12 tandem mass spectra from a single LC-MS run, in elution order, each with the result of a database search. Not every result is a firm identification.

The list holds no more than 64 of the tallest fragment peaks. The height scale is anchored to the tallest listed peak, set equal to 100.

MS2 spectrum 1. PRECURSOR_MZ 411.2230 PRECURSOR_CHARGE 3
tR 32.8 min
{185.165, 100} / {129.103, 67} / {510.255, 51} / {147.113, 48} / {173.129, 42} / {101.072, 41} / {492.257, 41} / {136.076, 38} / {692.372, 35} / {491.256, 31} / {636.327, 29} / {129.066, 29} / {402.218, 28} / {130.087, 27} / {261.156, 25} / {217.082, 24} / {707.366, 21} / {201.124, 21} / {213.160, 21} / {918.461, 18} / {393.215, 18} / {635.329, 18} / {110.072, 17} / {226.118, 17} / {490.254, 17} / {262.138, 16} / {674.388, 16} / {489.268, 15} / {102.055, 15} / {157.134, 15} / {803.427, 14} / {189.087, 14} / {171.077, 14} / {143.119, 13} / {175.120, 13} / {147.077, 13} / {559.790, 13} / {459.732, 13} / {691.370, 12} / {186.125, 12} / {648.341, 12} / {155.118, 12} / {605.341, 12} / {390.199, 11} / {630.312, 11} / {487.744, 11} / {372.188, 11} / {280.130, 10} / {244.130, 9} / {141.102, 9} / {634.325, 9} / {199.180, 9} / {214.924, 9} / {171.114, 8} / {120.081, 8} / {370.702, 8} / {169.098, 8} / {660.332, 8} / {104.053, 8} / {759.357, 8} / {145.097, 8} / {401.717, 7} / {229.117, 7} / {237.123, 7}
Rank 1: LVTDEK[Carbamidomethyl]VENK (0.75) / something unlisted (0.25)
Interpreted peaks: 102.055 immonium E; 129.103 y1-H2O; 130.087 y1-NH3; 147.113 y1; 185.165 a2; 213.160 b2; 244.130 y2-NH3; 261.156 y2; 372.188 y3-H2O; 390.199 y3; 393.215 y6-H2O(2+); 402.218 y6(2+); 459.732 y7(2+); 489.268 y4; 510.255 y8(2+); 559.790 y9(2+); 674.388 y5; 803.427 y6; 918.461 y7

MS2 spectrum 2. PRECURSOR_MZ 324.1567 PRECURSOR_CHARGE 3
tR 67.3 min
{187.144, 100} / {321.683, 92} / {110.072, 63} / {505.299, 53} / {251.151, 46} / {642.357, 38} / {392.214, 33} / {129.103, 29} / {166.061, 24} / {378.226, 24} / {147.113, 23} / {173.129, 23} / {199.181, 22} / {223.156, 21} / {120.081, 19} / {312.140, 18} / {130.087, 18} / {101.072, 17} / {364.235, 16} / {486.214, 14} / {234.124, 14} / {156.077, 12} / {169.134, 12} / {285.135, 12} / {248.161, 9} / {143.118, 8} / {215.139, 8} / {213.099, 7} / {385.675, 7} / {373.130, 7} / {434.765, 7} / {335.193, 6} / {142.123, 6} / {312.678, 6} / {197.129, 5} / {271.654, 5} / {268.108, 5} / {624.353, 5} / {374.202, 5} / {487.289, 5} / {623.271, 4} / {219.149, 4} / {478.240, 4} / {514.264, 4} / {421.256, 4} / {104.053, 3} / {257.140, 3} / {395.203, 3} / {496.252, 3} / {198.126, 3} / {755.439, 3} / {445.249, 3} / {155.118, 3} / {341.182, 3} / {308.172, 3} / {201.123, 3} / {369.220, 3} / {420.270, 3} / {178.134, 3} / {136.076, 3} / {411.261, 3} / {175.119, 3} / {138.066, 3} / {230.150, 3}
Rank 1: TVFHLC[Carbamidomethyl]GH (0.95)
Modified residues: carbamidomethylation on C6; Formula: C43H63N13O11S; Calculated mass: 969.4491 Da; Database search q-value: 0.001; Protein match: E3 ubiquitin-protein ligase (UBR1, A0A8V0ZM17); Specificity: one end was not made by the enzyme; Residues whose order the peaks leave open: T1-V2
Interpreted peaks: 110.072 immonium H; 120.081 immonium F; 138.066 y1-H2O; 156.077 y1; 173.129 a2; 201.123 b2; 213.099 y2; 234.124 b4-H2O(2+); 312.140 y5(2+); 373.130 y3; 385.675 y6(2+); 486.214 y4; 623.271 y5

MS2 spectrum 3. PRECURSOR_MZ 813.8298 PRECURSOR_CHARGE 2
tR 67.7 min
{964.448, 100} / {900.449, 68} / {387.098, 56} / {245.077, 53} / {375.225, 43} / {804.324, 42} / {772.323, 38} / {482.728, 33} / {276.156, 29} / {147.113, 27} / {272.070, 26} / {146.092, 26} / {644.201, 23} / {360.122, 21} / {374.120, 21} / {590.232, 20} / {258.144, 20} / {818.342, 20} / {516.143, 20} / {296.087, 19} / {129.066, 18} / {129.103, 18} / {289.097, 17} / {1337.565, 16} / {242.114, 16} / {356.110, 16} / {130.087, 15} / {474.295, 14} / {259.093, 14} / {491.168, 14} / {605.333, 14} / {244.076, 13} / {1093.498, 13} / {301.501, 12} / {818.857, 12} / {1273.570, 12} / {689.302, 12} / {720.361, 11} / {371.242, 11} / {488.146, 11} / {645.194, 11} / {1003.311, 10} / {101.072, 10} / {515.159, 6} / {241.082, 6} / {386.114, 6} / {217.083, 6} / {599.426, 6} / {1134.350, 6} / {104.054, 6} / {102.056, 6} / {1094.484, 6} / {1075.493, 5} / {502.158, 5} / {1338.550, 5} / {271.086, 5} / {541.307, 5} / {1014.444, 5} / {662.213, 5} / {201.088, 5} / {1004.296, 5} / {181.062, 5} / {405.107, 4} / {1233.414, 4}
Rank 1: QC[Carbamidomethyl]DEEPM[Oxidation]DMVVEK as its M+1 isotope (0.99)
Modified residues: carbamidomethylation on C2 and oxidation on M7; Formula: C64H104N16O27S3; Calculated mass: 1624.6419 Da; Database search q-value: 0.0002; Protein match: Protein O-GlcNAcase (MGEA5, F1NU68); Residues whose order the peaks leave open: Q1-C2, D3-E4, P6-M7
Interpreted peaks: 101.072 a1; 102.056 immonium E; 104.054 immonium M; 129.103 y1-H2O; 130.087 y1-NH3; 147.113 y1; 217.083 internal DE-CO; 241.082 internal EE-H2O; 245.077 internal DE; 258.144 y2-H2O; 259.093 internal EE; 271.086 b2-H2O; 272.070 b2-NH3; 276.156 y2; 289.097 b2; 356.110 internal DEE-H2O; 360.122 internal PM[Oxidation]D; 374.120 internal DEE; 375.225 y3; 386.114 b3-H2O; 387.098 b3-NH3; 405.107 internal C[Carbamidomethyl]DE; 474.295 y4; 482.728 y8(2+); 515.159 b4-H2O; 516.143 b4-NH3; 590.232 internal PM[Oxidation]DMV; 605.333 y5; 644.201 b5-H2O; 662.213 b5; 689.302 internal PM[Oxidation]DMVV; 720.361 y6; 804.324 precursor-H2O(2+); 900.449 y8-CH4SO; 964.448 y8; 1003.311 b8-H2O; 1004.296 b8-NH3; 1075.493 y9-H2O; 1093.498 y9; 1134.350 b9-H2O; 1233.414 b10-H2O; 1273.570 y11-CH4SO; 1337.565 y11

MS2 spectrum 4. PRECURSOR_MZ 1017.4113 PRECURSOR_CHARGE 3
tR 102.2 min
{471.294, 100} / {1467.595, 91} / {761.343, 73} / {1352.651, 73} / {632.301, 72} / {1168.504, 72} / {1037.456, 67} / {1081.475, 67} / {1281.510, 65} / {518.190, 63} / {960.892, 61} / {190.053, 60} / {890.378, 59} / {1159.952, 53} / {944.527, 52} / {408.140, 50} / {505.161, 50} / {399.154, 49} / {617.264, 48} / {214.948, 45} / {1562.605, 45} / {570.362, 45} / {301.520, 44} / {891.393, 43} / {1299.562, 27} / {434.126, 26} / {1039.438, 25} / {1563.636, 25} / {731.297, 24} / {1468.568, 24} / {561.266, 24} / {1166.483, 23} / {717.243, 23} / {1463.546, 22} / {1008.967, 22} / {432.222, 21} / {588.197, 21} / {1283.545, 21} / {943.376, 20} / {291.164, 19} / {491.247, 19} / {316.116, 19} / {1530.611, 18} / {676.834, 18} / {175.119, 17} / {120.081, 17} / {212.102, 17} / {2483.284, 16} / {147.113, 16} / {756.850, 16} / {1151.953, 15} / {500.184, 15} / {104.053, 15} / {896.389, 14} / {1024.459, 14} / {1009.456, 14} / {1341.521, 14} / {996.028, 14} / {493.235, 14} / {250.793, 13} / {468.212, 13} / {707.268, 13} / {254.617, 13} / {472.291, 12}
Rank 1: AAMEDVNPADDPNNQGEDEFEEAEQER as its M+1 isotope (0.95)
Modified residues: none; Formula: C122H181N35O55S; Calculated mass: 3048.2163 Da; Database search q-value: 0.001; Protein match: Golgi integral membrane protein 4 (GOLIM4, A0A8V0X4R6); Residues whose order the peaks leave open: A1-D5, P8-D11, P12-Q15, G16-E17, Q25-E26
Interpreted peaks: 104.053 immonium M; 120.081 immonium F; 175.119 y1; 399.154 internal PADD; 432.222 y3; 500.184 b5-H2O; 518.190 b5; 561.266 y4; 617.264 b6; 632.301 y5; 731.297 b7; 761.343 y6; 890.378 y7; 960.892 y16(2+); 1037.456 y8; 1159.952 y20(2+); 1166.483 y9; 1281.510 y10; 1467.595 y12

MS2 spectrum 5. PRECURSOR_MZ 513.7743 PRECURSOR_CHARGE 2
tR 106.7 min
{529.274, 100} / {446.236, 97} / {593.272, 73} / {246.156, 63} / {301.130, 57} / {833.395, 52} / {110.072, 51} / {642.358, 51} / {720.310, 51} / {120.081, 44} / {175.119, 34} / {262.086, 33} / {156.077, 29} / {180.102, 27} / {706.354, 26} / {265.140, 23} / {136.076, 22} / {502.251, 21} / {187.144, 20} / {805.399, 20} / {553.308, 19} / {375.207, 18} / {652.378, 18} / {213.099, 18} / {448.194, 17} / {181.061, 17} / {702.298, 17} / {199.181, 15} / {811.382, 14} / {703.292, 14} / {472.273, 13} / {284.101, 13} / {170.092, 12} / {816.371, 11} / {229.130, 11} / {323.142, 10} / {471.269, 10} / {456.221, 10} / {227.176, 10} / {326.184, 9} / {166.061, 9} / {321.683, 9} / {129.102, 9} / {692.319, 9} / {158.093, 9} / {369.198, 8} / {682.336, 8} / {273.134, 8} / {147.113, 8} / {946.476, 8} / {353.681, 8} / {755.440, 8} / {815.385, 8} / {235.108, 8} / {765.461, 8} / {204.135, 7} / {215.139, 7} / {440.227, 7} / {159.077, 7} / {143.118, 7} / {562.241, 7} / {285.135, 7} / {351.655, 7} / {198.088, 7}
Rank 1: NM[Oxidation]LVLNLGH (0.90)
Modified residues: oxidation on M2; Formula: C44H75N13O13S; Calculated mass: 1025.5328 Da; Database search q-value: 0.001; Specificity: one end was not made by the enzyme; Residues whose order the peaks leave open: N1-M2
Interpreted peaks: 110.072 immonium H; 156.077 y1; 198.088 b2-CH4SO; 213.099 y2; 262.086 b2; 326.184 y3; 440.227 y4; 553.308 y5; 652.378 y6; 765.461 y7

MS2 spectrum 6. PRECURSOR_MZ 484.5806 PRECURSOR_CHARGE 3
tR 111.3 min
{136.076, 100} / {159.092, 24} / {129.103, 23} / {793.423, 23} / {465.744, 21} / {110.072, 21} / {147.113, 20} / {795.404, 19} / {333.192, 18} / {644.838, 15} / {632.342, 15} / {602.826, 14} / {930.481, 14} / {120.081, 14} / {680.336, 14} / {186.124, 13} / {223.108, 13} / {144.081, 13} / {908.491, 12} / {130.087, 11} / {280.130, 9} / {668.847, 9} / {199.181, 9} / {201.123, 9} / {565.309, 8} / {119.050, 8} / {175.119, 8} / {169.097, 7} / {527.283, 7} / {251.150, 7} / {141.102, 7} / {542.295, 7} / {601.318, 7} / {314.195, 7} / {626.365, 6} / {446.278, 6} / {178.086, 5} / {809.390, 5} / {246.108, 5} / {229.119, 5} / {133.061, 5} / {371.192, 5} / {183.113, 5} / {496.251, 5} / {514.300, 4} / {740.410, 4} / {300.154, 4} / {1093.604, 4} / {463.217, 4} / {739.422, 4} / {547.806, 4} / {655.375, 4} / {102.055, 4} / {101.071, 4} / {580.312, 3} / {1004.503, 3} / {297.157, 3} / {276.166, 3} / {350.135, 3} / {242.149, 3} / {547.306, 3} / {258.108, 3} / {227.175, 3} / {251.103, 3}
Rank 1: YSGTLHLDW[Trp->Kynurenin]VTR (0.90)
Modified residues: oxidation to kynurenine on W9; Formula: C65H98N18O20; Calculated mass: 1450.7205 Da; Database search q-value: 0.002; Protein match: Fatty acid synthase (FASN, P12276); Residues whose order the peaks leave open: G3-L5, W9-V10
Interpreted peaks: 110.072 immonium H; 136.076 immonium Y; 159.092 immonium W; 175.119 y1; 183.113 internal VT-H2O; 201.123 internal VT; 223.108 a2; 229.119 internal LD; 246.108 internal SGT; 251.103 b2; 251.150 internal LH; 276.166 y2; 280.130 a3; 465.744 y7(2+); 547.306 y4-H2O; 565.309 y4; 601.318 y10(2+); 644.838 y11(2+); 680.336 y5; 793.423 y6; 930.481 y7

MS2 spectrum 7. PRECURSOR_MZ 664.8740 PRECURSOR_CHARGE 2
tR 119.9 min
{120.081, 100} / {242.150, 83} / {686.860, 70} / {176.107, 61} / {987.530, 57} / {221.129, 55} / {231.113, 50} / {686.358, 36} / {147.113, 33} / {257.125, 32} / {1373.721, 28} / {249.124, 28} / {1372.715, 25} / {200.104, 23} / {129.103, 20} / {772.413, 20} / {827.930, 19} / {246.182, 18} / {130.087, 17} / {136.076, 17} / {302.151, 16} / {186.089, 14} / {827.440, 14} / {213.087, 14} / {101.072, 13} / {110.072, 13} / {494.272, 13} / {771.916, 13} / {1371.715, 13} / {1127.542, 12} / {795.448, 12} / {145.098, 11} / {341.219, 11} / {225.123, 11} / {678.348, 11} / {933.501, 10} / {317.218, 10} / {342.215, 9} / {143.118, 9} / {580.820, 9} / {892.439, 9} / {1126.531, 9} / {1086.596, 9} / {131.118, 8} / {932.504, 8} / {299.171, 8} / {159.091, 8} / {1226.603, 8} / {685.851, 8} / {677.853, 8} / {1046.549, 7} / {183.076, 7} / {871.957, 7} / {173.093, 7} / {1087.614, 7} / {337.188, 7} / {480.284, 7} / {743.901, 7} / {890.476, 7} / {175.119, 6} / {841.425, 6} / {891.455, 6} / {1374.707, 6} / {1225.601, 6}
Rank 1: IQVPGTVC[Carbamidomethyl]LNVK as its M+1 isotope (0.85) / something unlisted (0.15)
Modified residues: carbamidomethylation on C8; Formula: C58H102N16O17S; Calculated mass: 1326.7330 Da; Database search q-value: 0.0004; Protein match: Carrier domain-containing protein (LOC420486, A0A8V0XKA1); Residues whose order the peaks leave open: I1-Q2, G5-N10
Interpreted peaks: 101.072 immonium Q; 129.103 y1-H2O; 130.087 y1-NH3; 147.113 y1; 225.123 b2-NH3; 242.150 b2; 246.182 y2; 341.219 b3; 342.215 y3-H2O; 494.272 y9(2+); 890.476 y8; 987.530 y9; 1086.596 y10

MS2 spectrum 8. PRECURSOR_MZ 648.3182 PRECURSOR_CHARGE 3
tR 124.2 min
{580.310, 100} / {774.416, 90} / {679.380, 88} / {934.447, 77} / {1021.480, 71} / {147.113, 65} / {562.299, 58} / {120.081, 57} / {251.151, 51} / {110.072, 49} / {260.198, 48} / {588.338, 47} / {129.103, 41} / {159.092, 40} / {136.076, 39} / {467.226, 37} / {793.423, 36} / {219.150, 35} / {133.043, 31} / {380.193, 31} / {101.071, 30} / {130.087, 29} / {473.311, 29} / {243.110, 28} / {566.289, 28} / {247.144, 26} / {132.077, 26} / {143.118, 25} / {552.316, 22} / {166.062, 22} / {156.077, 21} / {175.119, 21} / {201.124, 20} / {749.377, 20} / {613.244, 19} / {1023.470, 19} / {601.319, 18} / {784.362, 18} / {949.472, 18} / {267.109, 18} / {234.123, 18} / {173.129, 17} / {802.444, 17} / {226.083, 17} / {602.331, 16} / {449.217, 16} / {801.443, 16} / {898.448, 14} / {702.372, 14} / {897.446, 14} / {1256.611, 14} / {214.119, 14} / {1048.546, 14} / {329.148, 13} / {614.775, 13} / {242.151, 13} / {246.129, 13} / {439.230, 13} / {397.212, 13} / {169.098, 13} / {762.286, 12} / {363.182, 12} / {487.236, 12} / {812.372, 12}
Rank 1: IHESLVNQSC[Carbamidomethyl]WDNVLK as its M+1 isotope (0.70) / IHESLVNQ[Deamidated]SC[Carbamidomethyl]WDNVLK (0.20)
Protein match: COMM domain-containing protein 1 (COMMD1, A0A8V0YX63)
Interpreted peaks under the best match: 101.071 immonium Q; 110.072 immonium H; 129.103 y1-H2O; 130.087 y1-NH3; 133.043 immonium C(cam); 147.113 y1; 159.092 immonium W; 173.129 internal SL-CO; 201.124 internal SL; 214.119 internal VN; 243.110 internal NQ; 251.151 b2; 260.198 y2; 267.109 internal HE; 329.148 internal DNV; 380.193 b3; 397.212 b7(2+); 439.230 a4; 449.217 b4-H2O; 467.226 b4; 473.311 y4; 552.316 a5; 562.299 b5-H2O; 580.310 b5; 588.338 y5; 679.380 b6; 774.416 y6; 793.423 b7; 934.447 y7; 1021.480 y8

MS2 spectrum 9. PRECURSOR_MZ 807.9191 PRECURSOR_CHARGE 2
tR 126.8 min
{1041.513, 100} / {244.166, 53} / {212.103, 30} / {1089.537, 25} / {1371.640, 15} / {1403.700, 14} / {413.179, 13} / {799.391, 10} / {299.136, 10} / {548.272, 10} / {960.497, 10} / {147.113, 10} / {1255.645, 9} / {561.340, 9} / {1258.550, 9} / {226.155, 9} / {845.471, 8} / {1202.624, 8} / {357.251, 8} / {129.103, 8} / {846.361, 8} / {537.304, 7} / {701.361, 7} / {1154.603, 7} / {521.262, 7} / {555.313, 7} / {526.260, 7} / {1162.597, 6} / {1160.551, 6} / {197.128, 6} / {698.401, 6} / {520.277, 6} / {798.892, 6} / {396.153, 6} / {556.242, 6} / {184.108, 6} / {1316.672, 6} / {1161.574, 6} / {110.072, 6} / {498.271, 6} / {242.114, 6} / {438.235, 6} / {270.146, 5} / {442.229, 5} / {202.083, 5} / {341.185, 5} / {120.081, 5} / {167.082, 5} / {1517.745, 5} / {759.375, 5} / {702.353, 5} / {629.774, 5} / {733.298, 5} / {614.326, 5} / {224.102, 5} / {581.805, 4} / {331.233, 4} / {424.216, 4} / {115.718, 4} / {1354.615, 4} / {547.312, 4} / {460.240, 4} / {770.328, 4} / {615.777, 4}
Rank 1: ATSVTLPGWSPNEVR as its M+1 isotope (0.90)
Modified residues: none; Formula: C71H112N20O23; Calculated mass: 1612.8209 Da; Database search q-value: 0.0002; Protein match: Serine/threonine-protein kinase N2 (PKN2, E1BYS6); Residues whose order the peaks leave open: A1-V4, P7-W9, P11-R15
Interpreted peaks: 242.114 b3-H2O; 299.136 internal SPN; 341.185 b4-H2O; 442.229 b5-H2O; 460.240 b5; 521.262 y9(2+); 555.313 b6-H2O; 614.326 y5; 701.361 y6; 1041.513 y9; 1154.603 y10; 1255.645 y11

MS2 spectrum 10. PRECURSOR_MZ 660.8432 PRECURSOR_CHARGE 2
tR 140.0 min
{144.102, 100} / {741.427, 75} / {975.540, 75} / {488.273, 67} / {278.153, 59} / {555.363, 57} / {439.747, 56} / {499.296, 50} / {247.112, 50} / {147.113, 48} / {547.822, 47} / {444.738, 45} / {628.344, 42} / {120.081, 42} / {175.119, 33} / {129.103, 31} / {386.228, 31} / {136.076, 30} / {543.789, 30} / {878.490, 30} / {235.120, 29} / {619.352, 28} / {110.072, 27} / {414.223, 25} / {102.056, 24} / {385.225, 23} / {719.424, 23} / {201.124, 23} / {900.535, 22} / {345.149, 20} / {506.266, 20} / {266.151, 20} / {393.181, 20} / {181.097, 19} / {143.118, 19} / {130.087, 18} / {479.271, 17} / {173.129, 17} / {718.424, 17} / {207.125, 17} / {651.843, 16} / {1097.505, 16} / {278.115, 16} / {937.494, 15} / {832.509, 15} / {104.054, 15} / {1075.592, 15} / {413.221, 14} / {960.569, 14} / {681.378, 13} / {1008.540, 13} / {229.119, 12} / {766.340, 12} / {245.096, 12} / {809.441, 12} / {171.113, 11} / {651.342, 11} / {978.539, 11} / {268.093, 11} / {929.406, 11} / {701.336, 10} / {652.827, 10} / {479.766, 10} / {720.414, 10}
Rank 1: M[Oxidation]PDQLVILDMK as its M+2 isotope (0.90)
Modified residues: oxidation on M1; Formula: C57H99N13O18S2; Calculated mass: 1317.6672 Da; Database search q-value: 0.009; Residues whose order the peaks leave open: M1-P2, D3-L5
Interpreted peaks: 104.054 immonium M; 129.103 y1-H2O; 130.087 y1-NH3; 147.113 y1; 181.097 b2-CH4SO; 245.096 b2; 278.153 y2; 393.181 y3; 506.266 y4; 619.352 y5; 718.424 y6; 719.424 y6+i

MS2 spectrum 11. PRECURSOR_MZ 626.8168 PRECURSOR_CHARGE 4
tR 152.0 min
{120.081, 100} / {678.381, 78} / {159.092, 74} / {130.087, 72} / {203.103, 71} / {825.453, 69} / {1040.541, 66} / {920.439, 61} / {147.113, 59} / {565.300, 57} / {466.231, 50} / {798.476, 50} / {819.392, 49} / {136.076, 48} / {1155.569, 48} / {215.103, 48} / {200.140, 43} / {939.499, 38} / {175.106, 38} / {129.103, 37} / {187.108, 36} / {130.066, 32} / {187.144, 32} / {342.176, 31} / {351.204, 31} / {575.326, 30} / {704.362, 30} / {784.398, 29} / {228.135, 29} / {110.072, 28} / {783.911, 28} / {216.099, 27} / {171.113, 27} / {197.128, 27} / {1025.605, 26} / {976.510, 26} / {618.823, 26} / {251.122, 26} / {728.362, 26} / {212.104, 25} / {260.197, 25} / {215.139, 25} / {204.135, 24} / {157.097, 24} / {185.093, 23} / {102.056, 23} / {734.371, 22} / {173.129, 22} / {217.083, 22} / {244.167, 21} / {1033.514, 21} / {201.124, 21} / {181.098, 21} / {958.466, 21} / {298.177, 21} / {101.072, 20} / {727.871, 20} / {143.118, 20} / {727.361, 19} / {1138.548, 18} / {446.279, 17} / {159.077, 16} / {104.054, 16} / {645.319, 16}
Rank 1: TTITEPHH[Carbamidomethyl]IWPTLTDEEWIK (0.15) / TTITEPH[Carbamidomethyl]HIWPTLTDEEWIK (0.15) / something unlisted (0.70)
Interpreted peaks under the best match: 102.056 immonium E; 110.072 immonium H; 129.103 y1-H2O; 130.087 y1-NH3; 147.113 y1; 159.092 immonium W; 175.106 a2; 185.093 b2-H2O; 203.103 b2; 260.197 y2; 298.177 b3-H2O; 446.279 y3; 575.326 y4; 704.362 y5; 727.361 b12-H2O(2+); 728.362 internal PHH[Carbamidomethyl]IW; 783.911 b13-H2O(2+); 819.392 y6; 920.439 y7; 1033.514 y8

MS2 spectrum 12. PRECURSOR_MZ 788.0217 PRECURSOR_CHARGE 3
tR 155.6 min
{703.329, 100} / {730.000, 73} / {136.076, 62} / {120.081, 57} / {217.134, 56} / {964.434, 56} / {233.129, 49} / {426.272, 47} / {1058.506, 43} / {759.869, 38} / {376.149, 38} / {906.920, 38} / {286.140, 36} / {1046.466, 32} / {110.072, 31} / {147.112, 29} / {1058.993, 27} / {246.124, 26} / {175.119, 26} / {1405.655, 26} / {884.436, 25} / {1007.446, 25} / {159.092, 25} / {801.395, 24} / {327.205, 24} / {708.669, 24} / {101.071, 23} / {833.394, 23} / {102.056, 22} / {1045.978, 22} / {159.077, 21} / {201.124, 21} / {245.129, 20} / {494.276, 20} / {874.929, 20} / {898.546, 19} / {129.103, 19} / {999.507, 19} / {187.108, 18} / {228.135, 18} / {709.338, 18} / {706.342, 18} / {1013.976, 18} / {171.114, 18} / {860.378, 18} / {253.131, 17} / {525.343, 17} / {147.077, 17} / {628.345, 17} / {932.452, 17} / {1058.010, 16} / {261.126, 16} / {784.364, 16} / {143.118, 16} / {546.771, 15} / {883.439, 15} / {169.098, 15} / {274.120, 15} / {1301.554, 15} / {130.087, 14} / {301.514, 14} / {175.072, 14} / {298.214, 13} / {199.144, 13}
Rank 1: SSPYDFM[Oxidation]LPSEAHFAD[Carbamidomethyl]YVGR (0.45) / SSPYDFM[Oxidation]LPSEAH[Carbamidomethyl]FADYVGR (0.25) / something unlisted (0.30)
Interpreted peaks under the best match: 102.056 immonium E; 110.072 immonium H; 120.081 immonium F; 136.076 immonium Y; 147.077 a2; 175.072 b2; 175.119 y1; 376.149 internal PYD; 494.276 y4; 546.771 y9(2+); 703.329 y12(2+); 730.000 y18(3+); 759.869 y13(2+); 801.395 y14-CH4SO(2+); 833.394 y14(2+); 874.929 y15-CH4SO(2+); 884.436 y7; 906.920 y15(2+); 964.434 y16(2+); 1013.976 y17-CH4SO(2+); 1045.978 y17(2+); 1405.655 y12

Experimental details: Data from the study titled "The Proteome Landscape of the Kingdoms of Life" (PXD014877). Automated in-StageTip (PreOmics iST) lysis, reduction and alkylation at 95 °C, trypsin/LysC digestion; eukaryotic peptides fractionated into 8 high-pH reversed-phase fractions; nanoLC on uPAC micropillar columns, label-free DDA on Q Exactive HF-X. Recorded for this sample: organism: Gallus gallus; fraction: high-pH fraction 7. Cleavage enzyme: trypsin. Fragmentation used: HCD.